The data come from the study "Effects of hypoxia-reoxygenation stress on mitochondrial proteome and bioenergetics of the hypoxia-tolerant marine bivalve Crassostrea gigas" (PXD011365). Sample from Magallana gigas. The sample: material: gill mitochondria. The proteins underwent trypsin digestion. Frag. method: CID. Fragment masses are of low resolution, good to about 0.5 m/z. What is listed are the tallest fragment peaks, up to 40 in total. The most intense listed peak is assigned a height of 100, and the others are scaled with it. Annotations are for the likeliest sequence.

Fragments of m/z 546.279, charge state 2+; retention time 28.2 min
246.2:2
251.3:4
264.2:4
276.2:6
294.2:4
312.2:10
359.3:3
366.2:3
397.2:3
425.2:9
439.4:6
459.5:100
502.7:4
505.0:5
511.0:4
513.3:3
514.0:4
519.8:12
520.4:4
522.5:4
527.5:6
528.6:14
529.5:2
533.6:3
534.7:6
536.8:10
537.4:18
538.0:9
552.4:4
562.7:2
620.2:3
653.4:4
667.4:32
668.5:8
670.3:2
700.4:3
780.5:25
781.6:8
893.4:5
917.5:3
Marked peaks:
  276.2 y2 +TR
  439.4 y3 +Y
  552.4 y4 +I
  667.4 y5 +D
  780.5 y6 +L
  312.2 b3 +SSH
  425.2 b4 +L
  653.4 b6 +DI
  294.2 b3-H2O
  459.5 y7^2 or b8^2
  537.4 parent-H2O^2
  668.5 y5+i
  781.6 y6+i
Suggested sequence: SSHLDIYTR
Chance of being right: 99%
Formula: C47H74N14O16; Share of listed intensity explained: 65%; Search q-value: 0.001; Measured neutral mass: 1090.543 Da